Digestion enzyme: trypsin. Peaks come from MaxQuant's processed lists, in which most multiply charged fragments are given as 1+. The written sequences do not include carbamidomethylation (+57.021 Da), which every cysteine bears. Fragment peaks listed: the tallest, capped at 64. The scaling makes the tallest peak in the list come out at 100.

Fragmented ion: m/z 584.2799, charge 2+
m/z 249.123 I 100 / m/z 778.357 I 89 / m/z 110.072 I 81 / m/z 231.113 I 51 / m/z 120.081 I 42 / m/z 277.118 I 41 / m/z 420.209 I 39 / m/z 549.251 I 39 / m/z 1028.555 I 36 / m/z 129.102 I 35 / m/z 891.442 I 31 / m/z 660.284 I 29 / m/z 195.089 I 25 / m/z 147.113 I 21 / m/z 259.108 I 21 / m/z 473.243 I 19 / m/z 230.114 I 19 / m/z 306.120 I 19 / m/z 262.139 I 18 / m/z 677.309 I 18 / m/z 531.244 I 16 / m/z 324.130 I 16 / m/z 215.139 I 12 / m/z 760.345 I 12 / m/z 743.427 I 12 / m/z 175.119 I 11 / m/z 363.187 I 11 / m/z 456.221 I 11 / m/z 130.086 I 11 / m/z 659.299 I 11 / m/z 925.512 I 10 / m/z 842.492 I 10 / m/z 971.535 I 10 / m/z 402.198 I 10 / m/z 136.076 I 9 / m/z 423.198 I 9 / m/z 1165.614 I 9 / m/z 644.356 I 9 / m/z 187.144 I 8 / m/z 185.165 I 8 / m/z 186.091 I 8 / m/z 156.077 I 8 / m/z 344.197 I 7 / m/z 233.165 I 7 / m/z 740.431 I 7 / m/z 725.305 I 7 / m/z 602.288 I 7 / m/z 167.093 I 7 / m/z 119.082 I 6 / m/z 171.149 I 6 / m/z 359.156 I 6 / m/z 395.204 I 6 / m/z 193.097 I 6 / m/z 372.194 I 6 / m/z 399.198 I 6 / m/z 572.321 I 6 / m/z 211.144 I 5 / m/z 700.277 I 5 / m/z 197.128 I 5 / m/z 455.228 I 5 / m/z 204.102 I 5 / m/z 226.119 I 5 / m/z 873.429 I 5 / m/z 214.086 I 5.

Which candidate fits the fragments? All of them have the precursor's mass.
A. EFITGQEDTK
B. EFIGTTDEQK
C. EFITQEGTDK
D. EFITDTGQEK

Pick C, EFITQEGTDK. The number of matched b and y ions is 6 for A, 4 for B, 9 for C and 5 for D.

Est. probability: 0.99
Annotated peaks: {"immonium F": 120.081, "y1-H2O": 129.102, "y1-NH3": 130.086, "y1": 147.113, "internal IT-CO": 187.144, "internal IT-H2O": 197.128, "internal IT": 215.139, "internal TQ": 230.114, "a2": 249.123, "b2-H2O": 259.108, "y2": 262.139, "b2": 277.118, "internal TQE": 359.156, "y3": 363.187, "b3-H2O": 372.194, "y4-H2O": 402.198, "y4": 420.209, "b4-H2O": 473.243, "y5-H2O": 531.244, "y5": 549.251, "b5-NH3": 602.288, "y6-H2O": 659.299, "y6-NH3": 660.284, "y6": 677.309, "y7-H2O": 760.345, "y7": 778.357, "y8-H2O": 873.429, "y8": 891.442}